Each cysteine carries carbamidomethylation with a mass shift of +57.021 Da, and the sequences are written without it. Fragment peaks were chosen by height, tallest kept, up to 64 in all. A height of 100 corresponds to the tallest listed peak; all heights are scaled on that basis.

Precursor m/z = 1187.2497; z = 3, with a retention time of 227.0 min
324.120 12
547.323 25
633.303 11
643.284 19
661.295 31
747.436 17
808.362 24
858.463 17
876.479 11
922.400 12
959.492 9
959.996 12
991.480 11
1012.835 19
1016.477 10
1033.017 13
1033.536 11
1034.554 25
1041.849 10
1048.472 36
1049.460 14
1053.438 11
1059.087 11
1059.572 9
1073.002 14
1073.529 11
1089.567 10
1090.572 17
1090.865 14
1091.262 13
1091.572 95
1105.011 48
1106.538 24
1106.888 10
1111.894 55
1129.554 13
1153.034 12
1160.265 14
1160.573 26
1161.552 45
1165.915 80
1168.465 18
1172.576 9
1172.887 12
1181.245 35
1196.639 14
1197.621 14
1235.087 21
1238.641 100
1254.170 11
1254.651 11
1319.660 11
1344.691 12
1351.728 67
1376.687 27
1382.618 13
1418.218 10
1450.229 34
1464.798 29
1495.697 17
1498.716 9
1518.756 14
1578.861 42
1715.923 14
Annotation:
mz,ion
547.323,y5
747.436,y7
876.479,y8
1034.554,y10
1091.572,y11
1238.641,y12
1351.728,y13
1464.798,y14
1578.861,y15
1715.923,y16
858.463,y16 2+
959.492,y18 2+
1033.017,y19 2+
1089.567,y20 2+
1196.639,y22 2+
1319.660,y24 2+
1376.687,y25 2+
1450.229,y26 2+
1518.756,y27 2+
1111.894,y30 3+
324.120,b3
661.295,b6
808.362,b7
922.400,b8
1053.438,b9
1168.465,b10
1382.618,b12
1495.697,b13
1048.472,b18 2+
1105.011,b19 2+
1161.552,b20 2+
1235.087,b21 2+
1344.691,y25-CH4SO 2+
1418.218,y26-CH4SO 2+
643.284,b6-H2O
1153.034,b20-NH3 2+
1498.716,b27-NH3 2+
633.303,a6
1165.915,prec-CH4SO 3+
1181.245,prec-H2O 3+
959.996,y18 2+ isotope
Plausible peptides: {"[Gln->pyro-Glu]-QDPLSHFNMDTLLM[Oxidation]TTHNLLFGGTETVGTTLR": "99%"}
PTMs: cyclisation to pyroglutamate on the N-terminus and oxidation on M14
Matched intensity: 78%
Protein match: Cytochrome P450 2F2 (Cyp2f2, P33267)
Protein positions: 277-308
Measured neutral mass: 3558.727 Da
Order not shown by the fragments: Q1-D2, L4-S5, T11-L12, G23-T24, T26-V27, G28-R32

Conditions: Source species: Mus musculus. Sample details: material: primary hepatocytes; genotype: liver-specific Cluh knockout. The peptides result from digestion with trypsin. How were the spectra acquired? On Q Exactive, using HCD.